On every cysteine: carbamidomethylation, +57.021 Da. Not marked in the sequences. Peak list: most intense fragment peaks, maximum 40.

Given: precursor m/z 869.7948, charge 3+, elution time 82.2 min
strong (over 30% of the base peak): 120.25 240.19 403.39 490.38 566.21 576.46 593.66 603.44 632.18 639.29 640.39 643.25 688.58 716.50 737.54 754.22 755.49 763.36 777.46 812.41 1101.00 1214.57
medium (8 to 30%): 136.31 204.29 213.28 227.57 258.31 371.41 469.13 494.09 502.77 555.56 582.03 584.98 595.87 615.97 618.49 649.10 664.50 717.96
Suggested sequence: DKENSVLTYQTILEQQILSIDR at M+1 [likely]
Fragment annotation:
m/z 136.31: immonium Y
m/z 403.39: y3
m/z 490.38: y4
m/z 603.44: y5
m/z 664.50: y11^2
m/z 716.50: y6
m/z 1214.57: y10

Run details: Organism: Mus musculus. The sample: material: retina; genotype: RhoP23H/WT heterozygous; health: retinitis pigmentosa model (autosomal dominant). The peptides result from digestion with trypsin. The instrument was Orbitrap Fusion Lumos, and the fragmentation method was HCD. Fragment m/z values are accurate only to about 0.5.